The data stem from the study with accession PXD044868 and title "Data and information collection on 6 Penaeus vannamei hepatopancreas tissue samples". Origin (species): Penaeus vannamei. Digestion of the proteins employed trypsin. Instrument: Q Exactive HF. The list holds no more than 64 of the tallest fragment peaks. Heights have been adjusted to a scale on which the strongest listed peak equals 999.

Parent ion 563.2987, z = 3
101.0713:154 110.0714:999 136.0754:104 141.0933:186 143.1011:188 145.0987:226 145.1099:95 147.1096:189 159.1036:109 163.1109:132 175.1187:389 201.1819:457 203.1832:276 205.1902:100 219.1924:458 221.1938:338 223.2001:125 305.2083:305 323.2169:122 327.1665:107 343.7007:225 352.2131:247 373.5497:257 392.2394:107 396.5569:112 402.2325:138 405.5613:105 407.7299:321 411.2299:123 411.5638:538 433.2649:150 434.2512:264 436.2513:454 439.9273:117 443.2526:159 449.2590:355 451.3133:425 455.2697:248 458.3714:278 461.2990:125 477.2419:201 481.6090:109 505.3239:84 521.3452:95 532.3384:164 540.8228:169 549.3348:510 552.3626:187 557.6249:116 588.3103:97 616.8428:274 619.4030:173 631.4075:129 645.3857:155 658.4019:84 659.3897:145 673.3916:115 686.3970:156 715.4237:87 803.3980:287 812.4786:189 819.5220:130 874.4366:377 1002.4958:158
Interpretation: [iTRAQ8plex]-MLHQASQAQVDR - 0.99
Modifications: an iTRAQ 8-plex tag on the N-terminus | Chemical formula: C63[13C]7H118N23[15N]O22S | Intensity explained: 33% | Bond coverage: 7 of 11 | Precursor neutral mass: 1686.874 Da
Fragment assignments: 101.07: immonium Q, 110.07: immonium H, 175.12: y1, 343.70: b3^2, 407.73: b4^2, 436.25: b1, 443.25: b5^2, 521.35: a2, 549.33: b2, 557.62: precursor-NH3^3, 588.31: y5, 658.40: a3, 686.40: b3, 803.40: y7, 874.44: y8, 1002.50: y9